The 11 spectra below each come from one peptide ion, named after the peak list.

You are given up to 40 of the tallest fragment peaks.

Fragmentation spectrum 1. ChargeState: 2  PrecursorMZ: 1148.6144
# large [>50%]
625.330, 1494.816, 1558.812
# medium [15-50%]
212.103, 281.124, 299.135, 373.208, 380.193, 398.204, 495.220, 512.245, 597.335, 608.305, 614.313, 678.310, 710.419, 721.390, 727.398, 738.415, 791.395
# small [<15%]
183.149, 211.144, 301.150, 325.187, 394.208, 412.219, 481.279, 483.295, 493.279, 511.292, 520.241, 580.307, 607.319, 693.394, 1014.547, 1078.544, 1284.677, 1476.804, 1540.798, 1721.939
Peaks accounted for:
373.208: y3 +PEK
520.241: y4 +M(ox)
678.310: y6 +GT
791.395: y7 +L
1078.544: y10 +STV
1558.812: y15
211.144: b2 +IP
325.187: b3 +N
412.219: b4 +S
511.292: b5 +V
625.330: b6 +N
738.415: b7 +I
614.313: y6-CH4SO
727.398: y7-CH4SO
1014.547: y10-CH4SO
580.307: y11-H2O^2+
1284.677: y13-CH4SO
1494.816: y15-CH4SO
1540.798: y15-H2O
1721.939: y17-CH4SO
394.208: b4-H2O
493.279: b5-H2O
607.319: b6-H2O
608.305: b6-NH3
721.390: b7-NH3
183.149: a2
483.295: a5
597.335: a6
710.419: a7
212.103: internal-PN
281.124: internal-PNS-H2O
299.135: internal-PNS
301.150: internal-NSV
398.204: internal-PNSV
481.279: internal-PLGNV
512.245: internal-PNSVN
ID: IPNSVNIPLGNVSTVLGTM(ox)PEK
Probability: 99%
Alternatives: nothing close
Molecular formula: C100H170N26O33S | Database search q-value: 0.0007

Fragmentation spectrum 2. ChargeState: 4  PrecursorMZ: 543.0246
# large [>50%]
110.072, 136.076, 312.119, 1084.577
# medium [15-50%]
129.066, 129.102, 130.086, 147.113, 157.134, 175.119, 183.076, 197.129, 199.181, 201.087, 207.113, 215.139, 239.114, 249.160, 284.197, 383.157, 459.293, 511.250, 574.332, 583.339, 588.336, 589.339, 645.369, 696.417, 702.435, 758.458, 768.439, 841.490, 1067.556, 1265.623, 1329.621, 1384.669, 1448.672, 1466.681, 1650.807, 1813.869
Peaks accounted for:
147.113: y1 +K
1329.621: y11
1466.681: y12 +H
1650.807: y14 +AL
1813.869: y15 +Y
129.102: y1-H2O
130.086: y1-NH3
1265.623: y11-CH4SO
1448.672: y12-H2O
215.139: a2
110.072: imm. H
136.076: imm. Y
ID: EIIYALHTHNIRPDSM(ox)DK
Probability: 90%
Alternatives: nothing close
Molecular formula: C94H149N27O30S | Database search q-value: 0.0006 | Taxon: Spodoptera frugiperda

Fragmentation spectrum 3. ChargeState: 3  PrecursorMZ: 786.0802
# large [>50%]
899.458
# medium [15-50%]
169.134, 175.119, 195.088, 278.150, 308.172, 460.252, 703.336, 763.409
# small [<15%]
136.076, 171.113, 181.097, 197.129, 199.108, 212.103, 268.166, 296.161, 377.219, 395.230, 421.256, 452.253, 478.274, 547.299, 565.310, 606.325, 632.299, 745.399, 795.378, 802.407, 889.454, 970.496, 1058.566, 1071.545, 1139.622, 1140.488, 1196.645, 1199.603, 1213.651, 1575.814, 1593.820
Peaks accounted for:
175.119: y1 +R
181.097: y3^2+ +AD
460.252: y4 +V
632.299: y6 +GD
703.336: y7 +A
802.407: y8 +V
899.458: y9 +P
970.496: y10 +A
1071.545: y11 +T
1199.603: y13 +GA
1593.820: y17
195.088: b2 +GH
308.172: b3 +L
421.256: b4 +L
478.274: b5 +G
565.310: b6 +S
763.409: b8 +PT
1058.566: b11 +PPT
1575.814: y17-H2O
547.299: b6-H2O
745.399: b8-H2O
1139.622: b12-H2O
1196.645: b13-H2O
169.134: internal-PV-CO
171.113: internal-LG
197.129: internal-PV
199.108: internal-PT
268.166: internal-APV
278.150: internal-PTP-H2O
296.161: internal-PTP
395.230: internal-PPTV
452.253: internal-PPTVG
ID: GHLLGSPTPPTVGATAPVAGDVADR
Probability: 99%
Alternatives: nothing close
Molecular formula: C102H166N30O34 | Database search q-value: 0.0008

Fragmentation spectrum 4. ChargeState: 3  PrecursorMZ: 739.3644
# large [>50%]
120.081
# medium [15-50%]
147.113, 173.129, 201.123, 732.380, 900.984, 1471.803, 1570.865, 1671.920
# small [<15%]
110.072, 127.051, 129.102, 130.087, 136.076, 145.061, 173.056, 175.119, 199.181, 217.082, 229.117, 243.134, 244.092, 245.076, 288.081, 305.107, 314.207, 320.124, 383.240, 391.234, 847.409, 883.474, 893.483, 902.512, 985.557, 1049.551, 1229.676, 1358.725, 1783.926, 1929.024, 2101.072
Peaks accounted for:
147.113: y1 +K
383.240: y3 +HV
173.056: b2 +DG
320.124: b3 +F
129.102: y1-H2O
130.087: y1-NH3
145.061: a2
110.072: imm. H
120.081: imm. F
ID: DGFLDEDEFALAM(ox)HLIHVK
Probability: 90%
Alternatives: nothing close
Molecular formula: C100H150N24O31S | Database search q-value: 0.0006

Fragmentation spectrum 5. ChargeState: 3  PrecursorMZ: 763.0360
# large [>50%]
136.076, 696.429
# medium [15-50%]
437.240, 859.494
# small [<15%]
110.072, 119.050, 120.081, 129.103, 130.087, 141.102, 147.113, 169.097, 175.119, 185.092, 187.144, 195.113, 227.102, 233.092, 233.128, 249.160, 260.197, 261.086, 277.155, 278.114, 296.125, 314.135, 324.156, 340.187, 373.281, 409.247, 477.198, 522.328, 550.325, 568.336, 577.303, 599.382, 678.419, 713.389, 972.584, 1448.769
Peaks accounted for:
147.113: y1 +K
260.197: y2 +L
373.281: y3 +I
187.144: y3^2+
599.382: y5 +PE
696.429: y6 +P
859.494: y7 +Y
972.584: y8 +L
1448.769: y12
278.114: b2 +YN
129.103: y1-H2O
130.087: y1-NH3
678.419: y6-H2O
261.086: b2-NH3
185.092: internal-PS
195.113: internal-PP
227.102: internal-PE
249.160: internal-YL-CO
277.155: internal-YL
296.125: internal-PSE-H2O
314.135: internal-PSE
324.156: internal-PPE
340.187: internal-PEI
437.240: internal-PPEI
477.198: internal-PSEY
550.325: internal-PPEIL
136.076: imm. Y
ID: YNNM(ox)DGKPSEYLYPPEILK
Probability: 99%
Alternatives: nothing close
Molecular formula: C104H155N23O33S | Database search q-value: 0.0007

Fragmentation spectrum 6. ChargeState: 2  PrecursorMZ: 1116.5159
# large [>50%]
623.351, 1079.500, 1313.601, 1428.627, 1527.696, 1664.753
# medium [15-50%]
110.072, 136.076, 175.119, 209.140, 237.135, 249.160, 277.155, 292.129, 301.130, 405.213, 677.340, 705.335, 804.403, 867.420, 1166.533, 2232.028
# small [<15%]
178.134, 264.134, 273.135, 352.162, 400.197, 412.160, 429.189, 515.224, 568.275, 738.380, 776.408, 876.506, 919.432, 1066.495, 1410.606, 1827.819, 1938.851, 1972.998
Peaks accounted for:
175.119: y1 +R
623.351: y5
738.380: y6 +D
867.420: y7 +E
1079.500: y9 +PD
1166.533: y10 +S
1313.601: y11 +F
1428.627: y12 +D
1527.696: y13 +V
1664.753: y14 +H
1827.819: y15 +Y
277.155: b2 +LY
405.213: b3 +Q
568.275: b4 +Y
705.335: b5 +H
804.403: b6 +V
919.432: b7 +D
1066.495: b8 +F
1410.606: y12-H2O
1938.851: y16-NH3
249.160: a2
677.340: a5
776.408: a6
2232.028: p
209.140: internal-HV-CO
237.135: internal-HV
264.134: internal-YQ-CO
273.135: internal-YH-CO
292.129: internal-YQ
301.130: internal-YH
352.162: internal-HVD
400.197: internal-YHV
429.189: internal-QYH
515.224: internal-YHVD
110.072: imm. H
136.076: imm. Y
ID: LYQYHVDFSPDEDSTFIR
Probability: 99%
Alternatives: nothing close
Molecular formula: C102H142N24O33 | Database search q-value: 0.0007 | Taxon: Spodoptera frugiperda

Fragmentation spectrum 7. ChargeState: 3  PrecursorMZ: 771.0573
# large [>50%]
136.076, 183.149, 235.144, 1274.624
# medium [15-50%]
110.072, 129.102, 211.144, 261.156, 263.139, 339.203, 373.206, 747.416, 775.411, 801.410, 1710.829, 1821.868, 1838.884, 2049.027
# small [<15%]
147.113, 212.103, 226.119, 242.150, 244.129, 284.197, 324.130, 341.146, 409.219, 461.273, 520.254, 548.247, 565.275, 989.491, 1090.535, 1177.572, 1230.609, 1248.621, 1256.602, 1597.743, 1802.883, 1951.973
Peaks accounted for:
147.113: y1 +K
261.156: y2 +N
461.273: y4 +SL
801.410: y7 +PNE
989.491: y9 +ST
1090.535: y10 +T
1177.572: y11 +S
1274.624: y12 +P
1597.743: y15 +EGH
1710.829: y16 +I
1838.884: y17 +Q
1951.973: y18 +I
2049.027: y19 +P
263.139: b2 +YV
129.102: y1-H2O
244.129: y2-NH3
1256.602: y12-H2O
1821.868: y17-NH3
235.144: a2
183.149: internal-PI-CO
211.144: internal-PI
212.103: internal-PN
242.150: internal-IQ
324.130: internal-EGH
339.203: internal-PIQ
341.146: internal-PNE
110.072: imm. H
136.076: imm. Y
ID: YVPIQIEGHPSTSTPNESLNK
Probability: 99%
Alternatives: nothing close
Molecular formula: C101H159N27O35 | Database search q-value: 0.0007 | Taxon: Spodoptera frugiperda

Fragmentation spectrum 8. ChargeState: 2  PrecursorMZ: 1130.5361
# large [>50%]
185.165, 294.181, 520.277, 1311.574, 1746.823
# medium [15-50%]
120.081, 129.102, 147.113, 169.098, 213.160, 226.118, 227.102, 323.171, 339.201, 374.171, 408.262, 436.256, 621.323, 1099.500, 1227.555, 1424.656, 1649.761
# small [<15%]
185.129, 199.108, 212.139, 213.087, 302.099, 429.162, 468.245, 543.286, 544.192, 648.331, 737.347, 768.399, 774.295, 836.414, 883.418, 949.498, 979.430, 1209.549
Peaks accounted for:
147.113: y1 +K
294.181: y2 +F
520.277: y4 +PE
621.323: y5 +T
768.399: y6 +F
883.418: y7 +D
1099.500: y9 +TD
1311.574: y11 +PD
1424.656: y12 +L
1649.761: y14 +PQ
1746.823: y15 +P
213.160: b2 +VI
836.414: b8
949.498: b9 +L
129.102: y1-H2O
185.165: a2
185.129: internal-IA
199.108: internal-TP
213.087: internal-DP
226.118: internal-PQ
227.102: internal-PE
302.099: internal-ADD
323.171: internal-PPQ
339.201: internal-PQL
374.171: internal-PEF
429.162: internal-PDTD
436.256: internal-PPQL
544.192: internal-PDTDD
648.331: internal-PPQLPD
120.081: imm. F
ID: VIADDPPQLPDTDDFTPEFK
Probability: 99%
Alternatives: nothing close
Molecular formula: C102H150N22O36 | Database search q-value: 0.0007

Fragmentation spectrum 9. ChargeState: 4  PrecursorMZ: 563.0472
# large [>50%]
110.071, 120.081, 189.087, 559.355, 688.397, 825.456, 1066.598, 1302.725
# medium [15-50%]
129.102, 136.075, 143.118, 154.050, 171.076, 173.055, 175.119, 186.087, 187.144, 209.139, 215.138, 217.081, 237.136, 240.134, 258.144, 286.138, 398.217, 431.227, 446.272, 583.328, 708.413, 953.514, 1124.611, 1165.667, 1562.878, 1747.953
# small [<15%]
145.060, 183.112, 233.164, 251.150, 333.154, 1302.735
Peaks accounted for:
175.119: y1 +R
446.272: y4 +TAV
559.355: y5 +L
688.397: y6 +E
825.456: y7 +H
953.514: y8 +Q
1066.598: y9 +L
1165.667: y10 +V
1302.725: y11 +H
708.413: y12^2+ +L
1562.878: y13 +F
1747.953: y15 +GQ
173.055: b2 +DG
286.138: b3 +I
145.060: a2
258.144: a3
186.087: internal-GQ
187.144: internal-LT-CO
189.087: internal-SE-CO
209.139: internal-HV-CO
215.138: internal-LT
217.081: internal-SE
237.136: internal-HV
251.150: internal-LH
333.154: internal-GQF
398.217: internal-FLH
110.071: imm. H
120.081: imm. F
ID: DGISEGQFLHVLQHELTAVR
Probability: 99%
Alternatives: nothing close
Molecular formula: C99H157N29O31 | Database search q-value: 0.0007

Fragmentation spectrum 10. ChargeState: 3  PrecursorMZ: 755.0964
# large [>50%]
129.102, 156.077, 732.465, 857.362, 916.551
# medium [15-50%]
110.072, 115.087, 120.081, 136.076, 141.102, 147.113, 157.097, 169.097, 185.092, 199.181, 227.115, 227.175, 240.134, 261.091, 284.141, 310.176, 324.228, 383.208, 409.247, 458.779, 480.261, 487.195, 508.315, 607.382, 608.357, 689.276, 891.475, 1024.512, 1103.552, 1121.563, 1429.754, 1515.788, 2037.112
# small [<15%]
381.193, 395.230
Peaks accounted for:
147.113: y1 +K
310.176: y2 +Y
409.247: y3 +V
732.465: y6 +PLL
916.551: y8 +PS
458.779: y8^2+
1429.754: y13
2037.112: y18
227.175: b2 +LL
324.228: b3 +P
129.102: y1-H2O
199.181: a2
381.193: internal-PPW
383.208: internal-PWV
395.230: internal-PSPL
480.261: internal-PPWV
508.315: internal-PSPLL
607.382: internal-PSPLLV
608.357: internal-PPWVK
136.076: imm. Y
ID: LLPPWVKPADTEPSPLLVYK
Probability: 90%
Alternatives: nothing close
Molecular formula: C110H171N23O28 | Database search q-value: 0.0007

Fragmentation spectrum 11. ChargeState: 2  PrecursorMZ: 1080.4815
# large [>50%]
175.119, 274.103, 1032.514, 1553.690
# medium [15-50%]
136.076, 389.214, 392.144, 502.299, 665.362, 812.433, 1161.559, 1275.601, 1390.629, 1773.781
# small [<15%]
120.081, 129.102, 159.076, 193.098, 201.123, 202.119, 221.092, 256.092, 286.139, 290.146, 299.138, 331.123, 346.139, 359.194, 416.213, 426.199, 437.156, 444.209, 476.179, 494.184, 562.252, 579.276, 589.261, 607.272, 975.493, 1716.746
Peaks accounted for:
175.119: y1 +R
290.146: y2 +D
389.214: y3 +V
502.299: y4 +I
665.362: y5 +Y
812.433: y6 +F
975.493: y7 +Y
1032.514: y8 +G
1161.559: y9 +E
1275.601: y10 +N
1390.629: y11 +D
1553.690: y12 +Y
1716.746: y13 +Y
1773.781: y14 +G
159.076: b2 +TG
274.103: b3 +D
444.209: b5 +IG
607.272: b6 +Y
256.092: b3-H2O
426.199: b5-H2O
589.261: b6-H2O
416.213: a5
579.276: a6
193.098: internal-GY-CO
221.092: internal-GY
286.139: internal-GDI
120.081: imm. F
136.076: imm. Y
ID: TGDIGYYDNEGYFYIVDR
Probability: 99%
Alternatives: nothing close
Molecular formula: C99H134N22O33 | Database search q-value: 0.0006

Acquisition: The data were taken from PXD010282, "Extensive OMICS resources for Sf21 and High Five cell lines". Species listed for the study: Spodoptera frugiperda and Trichoplusia ni. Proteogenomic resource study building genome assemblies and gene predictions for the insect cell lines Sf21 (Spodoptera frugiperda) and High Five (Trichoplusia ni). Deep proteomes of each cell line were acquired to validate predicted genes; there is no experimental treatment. Proteins were proteolysed with trypsin. Note that fragments of known charge are reported as if singly charged.